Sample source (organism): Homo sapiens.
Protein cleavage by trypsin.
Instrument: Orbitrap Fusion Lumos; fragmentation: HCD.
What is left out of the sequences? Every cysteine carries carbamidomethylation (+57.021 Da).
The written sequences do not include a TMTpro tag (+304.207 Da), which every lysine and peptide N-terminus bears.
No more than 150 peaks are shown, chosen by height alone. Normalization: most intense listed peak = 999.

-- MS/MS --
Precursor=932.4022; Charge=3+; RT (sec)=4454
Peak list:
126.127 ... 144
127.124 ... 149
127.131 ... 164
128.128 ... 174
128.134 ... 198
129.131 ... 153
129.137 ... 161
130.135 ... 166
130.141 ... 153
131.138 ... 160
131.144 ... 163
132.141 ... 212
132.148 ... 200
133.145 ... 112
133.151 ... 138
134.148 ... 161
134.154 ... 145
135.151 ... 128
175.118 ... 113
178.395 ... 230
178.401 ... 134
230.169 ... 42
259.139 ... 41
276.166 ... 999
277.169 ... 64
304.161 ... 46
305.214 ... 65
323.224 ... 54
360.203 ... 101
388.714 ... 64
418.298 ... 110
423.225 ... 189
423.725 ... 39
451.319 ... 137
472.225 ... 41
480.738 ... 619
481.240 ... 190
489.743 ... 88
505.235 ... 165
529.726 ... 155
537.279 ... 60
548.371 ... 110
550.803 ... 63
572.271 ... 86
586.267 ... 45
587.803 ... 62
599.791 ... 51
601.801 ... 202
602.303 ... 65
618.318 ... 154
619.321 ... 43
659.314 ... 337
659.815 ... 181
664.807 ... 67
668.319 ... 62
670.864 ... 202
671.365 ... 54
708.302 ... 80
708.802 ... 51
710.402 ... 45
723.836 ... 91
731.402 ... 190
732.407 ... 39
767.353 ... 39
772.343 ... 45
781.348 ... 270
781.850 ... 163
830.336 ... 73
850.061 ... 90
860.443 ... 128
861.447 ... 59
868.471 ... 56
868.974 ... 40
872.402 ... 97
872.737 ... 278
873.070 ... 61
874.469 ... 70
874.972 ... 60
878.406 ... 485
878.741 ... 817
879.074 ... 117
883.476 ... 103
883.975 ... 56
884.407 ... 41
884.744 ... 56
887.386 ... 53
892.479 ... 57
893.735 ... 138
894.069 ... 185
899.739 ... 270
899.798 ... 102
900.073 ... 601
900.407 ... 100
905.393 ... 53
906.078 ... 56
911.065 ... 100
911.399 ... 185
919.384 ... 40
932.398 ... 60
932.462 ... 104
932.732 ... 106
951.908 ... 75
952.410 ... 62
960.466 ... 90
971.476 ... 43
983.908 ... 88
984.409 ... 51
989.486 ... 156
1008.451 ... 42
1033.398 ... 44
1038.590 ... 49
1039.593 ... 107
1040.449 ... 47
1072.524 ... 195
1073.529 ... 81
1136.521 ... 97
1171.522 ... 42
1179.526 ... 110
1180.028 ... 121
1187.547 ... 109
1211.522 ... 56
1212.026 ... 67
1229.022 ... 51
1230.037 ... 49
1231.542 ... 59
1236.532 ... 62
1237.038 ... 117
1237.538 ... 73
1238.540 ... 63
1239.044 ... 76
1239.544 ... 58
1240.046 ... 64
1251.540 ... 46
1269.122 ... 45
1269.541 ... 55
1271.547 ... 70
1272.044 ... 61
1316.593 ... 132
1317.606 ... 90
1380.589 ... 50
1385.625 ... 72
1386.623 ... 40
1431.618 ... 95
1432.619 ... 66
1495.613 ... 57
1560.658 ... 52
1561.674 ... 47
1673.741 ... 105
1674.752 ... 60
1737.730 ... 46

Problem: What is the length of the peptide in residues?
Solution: The peptide has 20 residues.

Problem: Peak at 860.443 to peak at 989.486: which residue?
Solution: Observed difference: 129.043. Matching residue: glutamate (E). Residue mass: 129.043.

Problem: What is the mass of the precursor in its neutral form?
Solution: Using (m/z − 1.00728) × 3, the mass is 2794.185 Da.

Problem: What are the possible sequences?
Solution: REEGS[+79.9663]DIEDEDM[+15.9949]EELLNDTR [99%]

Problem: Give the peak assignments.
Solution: 175.12 y1; 276.17 y2; 505.24 y4; 618.32 y5; 731.40 y6; 860.44 y7; 989.49 y8; 1136.52 y9; 1251.54 y10; 1380.59 y11; 1495.61 y12; 1737.73 y14; 360.20 b3²⁺; 388.71 b4²⁺; 529.73 b6²⁺; 1171.52 b7; 586.27 b7²⁺; 708.30 b9²⁺; 830.34 b11²⁺; 259.14 y2-NH3; 971.48 y8-H2O; 1072.52 y9-CH4SO; 1187.55 y10-CH4SO; 1316.59 y11-CH4SO; 1431.62 y12-CH4SO; 1560.66 y13-CH4SO; 1673.74 y14-CH4SO; 423.23 b5-H3PO4²⁺; 960.47 b6-H3PO4; 480.74 b6-H3PO4²⁺; 537.28 b7-H3PO4²⁺; 601.80 b8-H3PO4²⁺; 659.31 b9-H3PO4²⁺; 723.84 b10-H3PO4²⁺; 781.35 b11-H3PO4²⁺; 919.38 b13-H3PO4²⁺; 983.91 b14-H3PO4²⁺; 1211.52 b18-H3PO4²⁺; 899.74 parent-H3PO4³⁺; 911.07 parent-CH4SO³⁺; 932.40 parent³⁺; 305.21 intact tag; 126.13 tag reporter; 127.12 tag reporter; 127.13 tag reporter; 128.13 tag reporter; 128.13 tag reporter; 129.13 tag reporter; 129.14 tag reporter; 130.14 tag reporter; 130.14 tag reporter; 131.14 tag reporter; 131.14 tag reporter; 132.14 tag reporter; 132.15 tag reporter; 133.15 tag reporter; 133.15 tag reporter; 134.15 tag reporter; 134.15 tag reporter; 135.15 tag reporter; 277.17 y2 13C; 423.73 b5-H3PO4²⁺ 13C; 481.24 b6-H3PO4²⁺ 13C; 602.30 b8-H3PO4²⁺ 13C; 619.32 y5 13C; 659.82 b9-H3PO4²⁺ 13C; 708.80 b9²⁺ 13C; 732.41 y6 13C; 781.85 b11-H3PO4²⁺ 13C; 861.45 y7 13C; 900.07 parent-H3PO4³⁺ 13C; 900.41 parent-H3PO4³⁺ 13C2; 911.40 parent-CH4SO³⁺ 13C; 932.73 parent³⁺ 13C; 984.41 b14-H3PO4²⁺ 13C; 1073.53 y9-CH4SO 13C; 1212.03 b18-H3PO4²⁺ 13C; 1317.61 y11-CH4SO 13C; 1432.62 y12-CH4SO 13C; 1561.67 y13-CH4SO 13C; 1674.75 y14-CH4SO 13C

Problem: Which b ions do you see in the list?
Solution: b3, b4, b6, b7, b9 and b11.

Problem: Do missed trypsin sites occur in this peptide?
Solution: 1: after R1.

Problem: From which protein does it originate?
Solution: ATP-dependent RNA helicase DDX55 (DDX55, Q8NHQ9), residues 540 to 559.

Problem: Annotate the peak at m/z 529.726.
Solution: Peak m/z 529.726 -> b6²⁺: the first 6 residues (REEGSD), charge 2+.